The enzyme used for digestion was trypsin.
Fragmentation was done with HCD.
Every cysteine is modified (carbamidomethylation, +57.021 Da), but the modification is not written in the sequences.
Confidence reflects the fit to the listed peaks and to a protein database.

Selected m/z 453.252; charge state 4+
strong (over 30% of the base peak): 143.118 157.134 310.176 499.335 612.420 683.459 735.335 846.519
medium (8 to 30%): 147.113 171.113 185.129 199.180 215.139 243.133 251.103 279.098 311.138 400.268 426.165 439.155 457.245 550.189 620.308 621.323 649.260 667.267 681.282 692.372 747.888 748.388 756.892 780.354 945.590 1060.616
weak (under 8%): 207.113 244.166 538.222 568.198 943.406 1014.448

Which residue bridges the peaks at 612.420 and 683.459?
Peak-to-peak difference 71.039; matches alanine (A), residue mass 71.037.

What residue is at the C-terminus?
K, that is, lysine.

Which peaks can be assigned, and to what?
147.113 -> y1 +K, 244.166 -> y2 +P, 400.268 -> y3 +R, 499.335 -> y4 +V, 612.420 -> y5 +L, 683.459 -> y6 +A, 846.519 -> y7 +Y, 945.590 -> y8 +V, 1060.616 -> y9 +D, 692.372 -> y12²⁺ +EGH, 756.892 -> y13²⁺ +E, 185.129 -> b2 +AL, 747.888 -> y13-H2O²⁺, 748.388 -> y13-NH3²⁺, 157.134 -> a2, 215.139 -> internal LE-CO, 243.133 -> internal LE, 439.155 -> internal EGHD

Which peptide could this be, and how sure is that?
ALLEEGHDVYALVRPK (prob. 99%)